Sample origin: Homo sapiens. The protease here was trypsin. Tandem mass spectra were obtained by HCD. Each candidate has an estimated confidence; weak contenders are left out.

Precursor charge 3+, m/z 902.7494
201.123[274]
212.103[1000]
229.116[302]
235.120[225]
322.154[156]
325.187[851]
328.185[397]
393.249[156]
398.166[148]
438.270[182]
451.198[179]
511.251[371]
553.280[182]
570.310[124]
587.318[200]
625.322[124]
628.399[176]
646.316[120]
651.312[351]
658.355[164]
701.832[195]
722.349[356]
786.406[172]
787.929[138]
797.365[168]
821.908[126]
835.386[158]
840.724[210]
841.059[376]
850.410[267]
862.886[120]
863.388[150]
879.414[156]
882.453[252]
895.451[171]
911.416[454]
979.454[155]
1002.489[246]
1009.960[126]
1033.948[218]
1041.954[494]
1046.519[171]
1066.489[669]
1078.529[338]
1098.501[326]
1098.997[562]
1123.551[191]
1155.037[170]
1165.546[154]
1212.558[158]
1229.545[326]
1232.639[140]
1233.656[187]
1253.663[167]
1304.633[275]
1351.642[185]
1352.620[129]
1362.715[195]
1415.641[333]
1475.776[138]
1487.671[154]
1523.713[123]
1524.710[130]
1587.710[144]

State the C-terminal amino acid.
Arginine [R].

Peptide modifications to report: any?
Yes, list carbamidomethylation on C7 and oxidation on M22.

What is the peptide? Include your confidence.
DAPNLIC[Carbamidomethyl]TPHTAWYSEQASLEM[Oxidation]R
Estimated probability: 99%

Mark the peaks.
325.187  int. PNL
1066.489  y9
1098.997  y18++ isotope
1041.954  y17++
911.416  y15++
841.059  y21+++ isotope
511.251  b5
722.349  y6
651.312  y5
1415.641  y11
1098.501  y18++
1229.545  y10
850.410  y7
1002.489  y9-CH4SO
840.724  y21+++
587.318  y5-CH4SO
438.270  int. PNLI
451.198  y3
786.406  y7-CH4SO
1155.037  y19++
658.355  y6-CH4SO
879.414  y15-CH4SO++
322.154  y2
979.454  y8
1165.546  y10-CH4SO
863.388  y14++ isotope
398.166  b4
1587.710  y13
1524.710  y13-CH4SO isotope
1009.960  y17-CH4SO++
1523.713  y13-CH4SO
862.886  y14++
646.316  b12++